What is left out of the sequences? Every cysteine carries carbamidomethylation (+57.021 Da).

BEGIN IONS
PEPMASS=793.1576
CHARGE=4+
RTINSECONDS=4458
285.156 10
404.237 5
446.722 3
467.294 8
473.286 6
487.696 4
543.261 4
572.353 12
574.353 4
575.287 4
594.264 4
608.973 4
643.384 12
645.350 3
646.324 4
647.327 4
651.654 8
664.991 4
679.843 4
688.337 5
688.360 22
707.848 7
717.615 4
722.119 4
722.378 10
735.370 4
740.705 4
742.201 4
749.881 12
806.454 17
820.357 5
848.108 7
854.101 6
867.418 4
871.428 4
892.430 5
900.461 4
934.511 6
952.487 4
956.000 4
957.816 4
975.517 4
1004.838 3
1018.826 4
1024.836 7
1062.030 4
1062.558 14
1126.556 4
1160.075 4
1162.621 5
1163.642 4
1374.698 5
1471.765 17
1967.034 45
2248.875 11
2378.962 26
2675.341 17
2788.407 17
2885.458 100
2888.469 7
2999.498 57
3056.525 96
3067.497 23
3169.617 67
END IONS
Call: IGNPLDENNHVGPLIDTHAVEQYAVALNR (prob. 99%)
PTMs: none
Precursor neutral mass: 3168.601 Da
Residues the ladder does not order: E7-V11, G12-D16, T17-H18, V20-E21, A26-R29
Labelled peaks: 285.16 [b3] | 473.29 [y4] | 572.35 [y5] | 643.38 [y6] | 646.32 [b18+++] | 722.12 [y26++++] | 806.45 [y7] | 854.10 [y23+++] | 934.51 [y8] | 975.52 [y18-NH3++] | 1162.62 [y10] | 1471.77 [y13] | 1967.03 [y18] | 2675.34 [y24] | 2788.41 [y25] | 2885.46 [y26] | 2999.50 [y27] | 3056.53 [y28] | 3169.62 [prec]

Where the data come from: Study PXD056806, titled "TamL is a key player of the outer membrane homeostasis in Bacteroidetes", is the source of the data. The origin of the sample is Flavobacterium johnsoniae. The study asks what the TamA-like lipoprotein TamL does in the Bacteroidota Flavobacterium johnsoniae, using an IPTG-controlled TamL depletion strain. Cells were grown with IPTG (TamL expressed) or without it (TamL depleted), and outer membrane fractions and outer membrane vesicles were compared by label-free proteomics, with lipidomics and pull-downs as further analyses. Conditions of this sample: medium: CYE medium. Cleavage enzyme: trypsin. Source instrument: timsTOF Pro.